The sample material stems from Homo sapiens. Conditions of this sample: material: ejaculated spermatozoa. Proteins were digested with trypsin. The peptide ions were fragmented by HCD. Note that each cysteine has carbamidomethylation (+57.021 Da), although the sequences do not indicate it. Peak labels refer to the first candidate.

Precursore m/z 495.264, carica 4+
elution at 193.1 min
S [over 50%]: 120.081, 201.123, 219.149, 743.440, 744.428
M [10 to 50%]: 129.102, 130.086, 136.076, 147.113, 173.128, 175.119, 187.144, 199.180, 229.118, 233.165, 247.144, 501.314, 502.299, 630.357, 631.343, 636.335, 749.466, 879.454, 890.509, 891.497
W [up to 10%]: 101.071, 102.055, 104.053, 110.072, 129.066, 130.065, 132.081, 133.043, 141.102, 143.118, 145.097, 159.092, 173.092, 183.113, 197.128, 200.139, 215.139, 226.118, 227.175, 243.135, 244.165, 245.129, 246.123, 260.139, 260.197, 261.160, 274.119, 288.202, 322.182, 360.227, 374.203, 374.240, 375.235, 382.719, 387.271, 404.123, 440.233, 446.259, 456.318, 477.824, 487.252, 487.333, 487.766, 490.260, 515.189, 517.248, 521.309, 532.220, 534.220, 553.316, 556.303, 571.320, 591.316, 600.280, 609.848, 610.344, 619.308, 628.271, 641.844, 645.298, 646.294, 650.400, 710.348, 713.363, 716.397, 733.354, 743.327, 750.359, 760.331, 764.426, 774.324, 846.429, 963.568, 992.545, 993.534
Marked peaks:
m/z 102.055: E immonium
m/z 120.081: F immonium
m/z 129.102: y1-H2O+
m/z 130.086: y1-NH3+
m/z 133.043: C(cam) immonium
m/z 147.113: y1+
m/z 201.123: a2+
m/z 229.118: b2+
m/z 260.197: y2+
m/z 261.160: y4++
m/z 374.203: y6-NH3++
m/z 374.240: y3+
m/z 382.719: y6++
m/z 404.123: internal CEN
m/z 440.233: y7++
m/z 487.766: y8-H2O++
m/z 517.248: b4+
m/z 521.309: y4+
m/z 532.220: internal KCEN
m/z 553.316: y9++
m/z 619.308: y5-NH3+
m/z 628.271: b5-H2O+
m/z 636.335: y5+
m/z 646.294: b5+
m/z 760.331: b6+
m/z 764.426: y6+
m/z 879.454: y7+
m/z 992.545: y8+
Ranked matches:
  DLKCENLLLDKDFNIK, 99%
Molecular formula: C87H144N22O28S
Calculated mass: 1977.0241 Da
Share of listed intensity explained: 30%
Bond coverage: 13 of 15
Species: Homo sapiens
Precursor neutral mass: 1977.027 Da
Residues the ladder does not order: D1-L2, K3-C4